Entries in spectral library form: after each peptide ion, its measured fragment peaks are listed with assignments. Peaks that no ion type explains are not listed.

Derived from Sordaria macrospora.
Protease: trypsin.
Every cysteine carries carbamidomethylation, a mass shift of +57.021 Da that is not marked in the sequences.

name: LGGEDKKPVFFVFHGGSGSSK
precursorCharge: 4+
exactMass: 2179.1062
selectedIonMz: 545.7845
   Product m/z      Intensity     assignment
        169.13            140 internal PV-CO
        171.11            127             b2
        197.13            163    internal PV
        234.14             85             y2
        244.13            101    internal DK
        257.20             50    internal KK
        267.15             80 internal FF-CO
        295.14            108    internal FF
        344.20             66   internal PVF
        359.12             91  internal GGED
        472.20             58             b5
        491.26             71  internal PVFF
        522.25            121             y6
        579.27            720             y7
        590.33             51 internal PVFFV
        678.34             94          y13^2
        716.33            746             y8
        728.40             67             b7
        863.40            623             y9
        962.47            303            y10
       1109.53            245            y11
       1256.62            417            y12
       1452.73            476            y14
       1580.82            137            y15
       2010.00            138            y19
       2067.02            999            y20
Confidence in the match: 99%

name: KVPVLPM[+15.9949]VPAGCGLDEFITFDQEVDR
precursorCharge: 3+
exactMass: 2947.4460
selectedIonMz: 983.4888
   Product m/z      Intensity     assignment
        228.17             43             b2
        290.15             37             y2
        310.21            175   internal PVL
        344.16            119 internal PM[+15.9949]V
        389.21             56             y3
        392.14             20   internal DEF
        424.29             22             b4
        509.38             97             a5
        512.25             23 internal PM[+15.9949]VPA
        518.26             65             y4
        520.35             40         b5-NH3
        537.38            154             b5
        629.28             55         y5-NH3
        646.32            183             y5
        653.37             82 internal PVLPM[+15.9949]V
        761.34            243             y6
        781.46             21             b7
        880.54            122             b8
        908.41            398             y7
        991.43             30         y8-H2O
       1009.46            999             y8
       1034.97             38          y18^2
       1048.62             30            b10
       1122.54            489             y9
       1265.67             29            b12
       1269.61            270            y10
       1322.69             55            b13
       1398.65            105            y11
       1435.77             26            b14
       1513.68            139            y12
       1679.83             85            b16
       1683.76             40            y14
Confidence in the match: 99%

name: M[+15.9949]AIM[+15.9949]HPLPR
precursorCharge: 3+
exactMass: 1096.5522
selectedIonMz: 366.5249
   Product m/z      Intensity     assignment
         86.10            908   immonium L/I
        110.07            325     immonium H
        175.12            182             y1
        183.15            183 internal PL-CO
        191.08             74             a2
        211.14             83    internal PL
        241.66            309           y4^2
        255.14             59         y2-NH3
        268.16             41       b3-CH4SO
        272.17            999             y2
        310.19             63           y5^2
        345.19             40 parent-CH4SO^3
        385.25            152             y3
        440.24             49           y7^2
        482.31            890             y4
        619.36            164             y5
Confidence in the match: 99%